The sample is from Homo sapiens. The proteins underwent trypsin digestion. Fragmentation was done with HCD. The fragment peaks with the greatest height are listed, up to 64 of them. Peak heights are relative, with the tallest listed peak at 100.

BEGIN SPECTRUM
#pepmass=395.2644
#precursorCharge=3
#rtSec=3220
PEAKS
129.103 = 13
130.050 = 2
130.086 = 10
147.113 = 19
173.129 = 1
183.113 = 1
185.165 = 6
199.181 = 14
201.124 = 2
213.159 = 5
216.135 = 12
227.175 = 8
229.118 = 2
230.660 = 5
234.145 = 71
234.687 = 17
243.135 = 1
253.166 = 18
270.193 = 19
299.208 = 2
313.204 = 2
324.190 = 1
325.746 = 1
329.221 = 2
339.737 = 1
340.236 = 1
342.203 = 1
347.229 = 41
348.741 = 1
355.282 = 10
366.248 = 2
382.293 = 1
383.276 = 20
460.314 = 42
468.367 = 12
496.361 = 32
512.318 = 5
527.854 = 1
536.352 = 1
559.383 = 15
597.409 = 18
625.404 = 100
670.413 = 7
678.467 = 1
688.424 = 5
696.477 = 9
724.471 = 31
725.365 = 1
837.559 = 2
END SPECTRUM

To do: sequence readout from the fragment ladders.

Charge 3+ and m/z 395.2644 put the neutral mass of the precursor at 1182.771 Da.

From a start of water plus a proton (19.018), the y ions read from the C-terminal end:
y1 147.113: +128.095 = K
y2 234.145: +87.032 = S
y3 347.229: +113.084 = L/I
y4 460.314: +113.085 = L/I
y5 559.383: +99.069 = V
y6 688.424: +129.041 = E
From the last y ion up to MH+: 495.35 = an unresolved gap

Take a proton (1.007) as the start and read the b series from the N-terminus:
b2 270.193: +269.186 = a gap that could be L/I + R
b3 383.276: +113.083 = L/I
b4 496.361: +113.085 = L/I
b5 625.404: +129.043 = E
b6 724.471: +99.067 = V
b7 837.559: +113.088 = L/I
MH+ less water exceeds the last b ion by 328.21, corresponding to an unresolved gap

The steps fix [269.186 Da]LLEVLLSK, where a mass stands for residues that they leave open. I and L are not distinguished.

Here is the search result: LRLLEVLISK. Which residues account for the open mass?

269.186: LR, 269.185 by calculation
Total: 1182.770 Da calculated, 1182.771 Da from the precursor.

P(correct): 99%
Explained peaks:
m/z 147.113: y1
m/z 234.145: y2
m/z 347.229: y3
m/z 460.314: y4
m/z 230.660: y4²⁺
m/z 559.383: y5
m/z 688.424: y6
m/z 270.193: b2
m/z 383.276: b3
m/z 496.361: b4
m/z 625.404: b5
m/z 313.204: b5²⁺
m/z 724.471: b6
m/z 837.559: b7
m/z 129.103: y1-H2O
m/z 130.086: y1-NH3
m/z 216.135: y2-H2O
m/z 329.221: y3-H2O
m/z 670.413: y6-H2O
m/z 253.166: b2-NH3
m/z 366.248: b3-NH3
m/z 355.282: a3
m/z 468.367: a4
m/z 597.409: a5
m/z 696.477: a6
m/z 173.129: internal-IS-CO
m/z 183.113: internal-IS-H2O
m/z 185.165: internal-VL-CO
m/z 199.181: internal-LL-CO
m/z 201.124: internal-IS
m/z 213.159: internal-VL
m/z 227.175: internal-LL
m/z 229.118: internal-EV
m/z 243.135: internal-LE
m/z 324.190: internal-LEV-H2O
m/z 342.203: internal-LEV
m/z 512.318: internal-RLLE